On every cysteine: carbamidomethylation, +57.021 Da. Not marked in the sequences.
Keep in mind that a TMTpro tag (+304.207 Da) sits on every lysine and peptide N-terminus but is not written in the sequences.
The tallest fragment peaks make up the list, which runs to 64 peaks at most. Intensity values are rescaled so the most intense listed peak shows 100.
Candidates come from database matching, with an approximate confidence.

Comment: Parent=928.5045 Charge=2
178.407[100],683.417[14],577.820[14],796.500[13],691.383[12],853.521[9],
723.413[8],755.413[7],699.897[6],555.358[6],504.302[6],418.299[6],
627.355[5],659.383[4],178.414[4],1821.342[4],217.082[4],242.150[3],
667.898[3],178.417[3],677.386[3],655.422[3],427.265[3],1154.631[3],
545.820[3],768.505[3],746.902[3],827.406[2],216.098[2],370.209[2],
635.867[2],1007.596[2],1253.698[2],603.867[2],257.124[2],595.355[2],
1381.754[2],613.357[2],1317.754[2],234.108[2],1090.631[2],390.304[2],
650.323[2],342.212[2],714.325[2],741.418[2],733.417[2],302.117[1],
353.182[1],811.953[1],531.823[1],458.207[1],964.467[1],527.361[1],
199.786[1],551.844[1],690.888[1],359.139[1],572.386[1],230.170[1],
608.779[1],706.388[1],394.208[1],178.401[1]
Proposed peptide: IHQIGPGM(ox)VQQIQS
Match confidence: almost certain
Modified residues: oxidation on M8; Calculated mass: 1854.9947 Da; Precursor mass error: -0.1 ppm; Share of listed intensity explained: 42%; Source protein: DnaJ homolog subfamily A member 1 (DNAJA1, P31689); Protein positions: 162-175; Protein's organism: Homo sapiens; Peptide ends: one end was not made by the enzyme; Order taken from the database: P6-G7, Q13-S14
Fragment matches: 216.098 = y2-H2O | 217.082 = y2-NH3 | 234.108 = y2 | 302.117 = int(PGM(ox)) | 359.139 = int(GPGM(ox)) | 370.209 = int(QQI) | 390.304 = a1 | 418.299 = b1 | 504.302 = b7^2 | 527.361 = a2 | 555.358 = b2 | 577.820 = b8^2 | 627.355 = b9^2 | 655.422 = a3 | 683.417 = b3 | 691.383 = b10^2 | 746.902 = b11-NH3^2 | 755.413 = b11^2 | 768.505 = a4 | 796.500 = b4 | 811.953 = b12^2 | 853.521 = b5 | 1007.596 = b7 | 1090.631 = b8-CH4SO | 1154.631 = b8 | 1253.698 = b9 | 1317.754 = b10-CH4SO | 1381.754 = b10

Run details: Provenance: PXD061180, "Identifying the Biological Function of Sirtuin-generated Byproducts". The sample comes from Homo sapiens. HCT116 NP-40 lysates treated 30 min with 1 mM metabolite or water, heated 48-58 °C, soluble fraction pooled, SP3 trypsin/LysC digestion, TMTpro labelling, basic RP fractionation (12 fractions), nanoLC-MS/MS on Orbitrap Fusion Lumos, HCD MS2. Sample details: strain: HCT116; material: cell lysate; extract: soluble fraction after 48-58 °C heat gradient; multiplexed treatments: water control, O-acetyl-ADP-ribose, ADP-ribose, nicotinamide, NAD, AMP (1 mM each). Proteins were subjected to digestion with trypsin. Data were collected with HCD fragmentation on Orbitrap Fusion Lumos.